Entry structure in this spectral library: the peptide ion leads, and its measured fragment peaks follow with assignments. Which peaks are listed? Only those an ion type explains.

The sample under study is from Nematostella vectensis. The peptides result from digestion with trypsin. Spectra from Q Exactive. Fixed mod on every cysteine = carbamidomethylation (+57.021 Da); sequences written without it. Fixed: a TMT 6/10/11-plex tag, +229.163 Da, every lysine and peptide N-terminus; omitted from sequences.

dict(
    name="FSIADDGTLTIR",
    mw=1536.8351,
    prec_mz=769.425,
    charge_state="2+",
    peak_list=[(112.09, 5, "immonium R-NH3"), (120.08, 3, "immonium F"), (158.09, 8, "y1-NH3"), (175.12, 70, "y1"), (187.14, 14, "internal TL-CO"), (197.13, 4, "internal TL-H2O"), (215.14, 13, "internal TL"), (230.17, 85, "intact tag"), (271.18, 11, "y2-NH3"), (288.20, 7, "y2"), (349.24, 22, "a1"), (372.22, 9, "y3-NH3"), (377.24, 35, "b1"), (389.25, 6, "y3"), (436.27, 7, "a2"), (446.26, 4, "b2-H2O"), (464.27, 33, "b2"), (502.33, 3, "y4"), (549.36, 10, "a3"), (559.34, 4, "b3-H2O"), (577.35, 22, "b3"), (642.39, 3, "y6-H2O"), (648.39, 15, "b4"), (660.40, 100, "y6"), (757.42, 3, "y7-H2O"), (763.42, 33, "b5"), (775.43, 43, "y7"), (878.44, 39, "b6"), (890.45, 8, "y8"), (935.46, 12, "b7"), (961.49, 18, "y9"), (1008.52, 5, "a8"), (1018.50, 11, "b8-H2O"), (1036.51, 21, "b8"), (1143.60, 3, "y11-H2O"), (1149.59, 6, "b9"), (1161.61, 25, "y11"), (1232.63, 8, "b10-H2O"), (1250.64, 5, "b10")]
)
How sure: 99%

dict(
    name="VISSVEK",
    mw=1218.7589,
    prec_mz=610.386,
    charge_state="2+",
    peak_list=[(102.05, 3, "immonium E"), (230.17, 100, "intact tag"), (301.24, 30, "a1"), (329.24, 45, "b1"), (376.27, 32, "y1"), (414.33, 3, "a2"), (442.32, 17, "b2"), (505.32, 15, "y2"), (529.35, 8, "b3"), (598.37, 3, "b4-H2O"), (601.38, 7, "prec-H2O++"), (604.39, 6, "y3"), (616.38, 10, "b4"), (687.46, 5, "a5"), (691.42, 10, "y4"), (697.44, 2, "b5-H2O"), (715.45, 7, "b5"), (778.45, 28, "y5"), (844.49, 9, "b6"), (891.53, 30, "y6")]
)
How sure: 99%

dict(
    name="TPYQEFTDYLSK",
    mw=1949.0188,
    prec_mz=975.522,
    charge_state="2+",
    peak_list=[(101.07, 5, "immonium Q"), (120.08, 8, "immonium F"), (136.08, 8, "immonium Y"), (230.17, 100, "intact tag"), (233.13, 10, "internal PY-CO"), (258.11, 4, "internal QE"), (261.12, 7, "internal PY"), (303.22, 37, "a1"), (331.22, 78, "b1"), (376.27, 31, "y1"), (389.18, 12, "internal PYQ"), (463.31, 35, "y2"), (518.22, 9, "internal PYQE"), (563.34, 5, "a3"), (576.39, 19, "y3"), (591.33, 9, "b3"), (665.29, 3, "internal PYQEF"), (691.39, 5, "a4"), (719.39, 10, "b4"), (739.45, 42, "y4"), (820.43, 4, "a5"), (848.43, 13, "b5"), (854.48, 13, "y5"), (955.53, 16, "y6"), (995.50, 6, "b6"), (1096.55, 3, "b7"), (1102.59, 15, "y7"), (1211.57, 21, "b8"), (1213.63, 3, "y8-H2O"), (1231.64, 12, "y8"), (1342.67, 3, "y9-NH3"), (1359.69, 5, "y9"), (1374.64, 7, "b9"), (1487.72, 6, "b10"), (1522.76, 3, "y10"), (1619.81, 33, "y11")]
)
How sure: 90%